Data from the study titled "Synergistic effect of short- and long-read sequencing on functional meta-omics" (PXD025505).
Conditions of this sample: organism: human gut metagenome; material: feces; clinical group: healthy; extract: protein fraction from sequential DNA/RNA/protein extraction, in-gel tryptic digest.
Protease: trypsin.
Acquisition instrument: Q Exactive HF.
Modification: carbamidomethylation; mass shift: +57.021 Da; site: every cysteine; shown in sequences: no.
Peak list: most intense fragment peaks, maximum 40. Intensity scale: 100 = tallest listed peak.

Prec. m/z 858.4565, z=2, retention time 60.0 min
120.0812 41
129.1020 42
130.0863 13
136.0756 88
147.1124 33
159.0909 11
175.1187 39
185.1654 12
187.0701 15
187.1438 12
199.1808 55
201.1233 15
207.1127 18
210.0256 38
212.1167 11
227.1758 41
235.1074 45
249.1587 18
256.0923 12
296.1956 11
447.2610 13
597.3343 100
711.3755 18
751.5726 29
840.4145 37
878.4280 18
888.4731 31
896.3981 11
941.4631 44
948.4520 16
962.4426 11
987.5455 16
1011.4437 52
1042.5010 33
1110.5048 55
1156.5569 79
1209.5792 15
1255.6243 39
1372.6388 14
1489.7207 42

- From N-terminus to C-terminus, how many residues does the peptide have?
  Peptide length = 15 residues.

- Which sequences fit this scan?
  IISFVNTTENPPVER 0.99

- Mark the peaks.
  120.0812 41 Imm-F
129.1020 42 unassigned
130.0863 13 unassigned
136.0756 88 unassigned
147.1124 33 unassigned
159.0909 11 unassigned
175.1187 39 y1
185.1654 12 unassigned
187.0701 15 unassigned
187.1438 12 unassigned
199.1808 55 a2
201.1233 15 int. IS
207.1127 18 int. SF-CO
210.0256 38 unassigned
212.1167 11 unassigned
227.1758 41 b2
235.1074 45 int. SF
249.1587 18 unassigned
256.0923 12 unassigned
296.1956 11 b3-H2O
447.2610 13 int. ISFV
597.3343 100 y5
711.3755 18 y6
751.5726 29 unassigned
840.4145 37 y7
878.4280 18 unassigned
888.4731 31 unassigned
896.3981 11 unassigned
941.4631 44 y8
948.4520 16 unassigned
962.4426 11 unassigned
987.5455 16 unassigned
1011.4437 52 unassigned
1042.5010 33 y9
1110.5048 55 unassigned
1156.5569 79 y10
1209.5792 15 unassigned
1255.6243 39 y11
1372.6388 14 unassigned
1489.7207 42 y13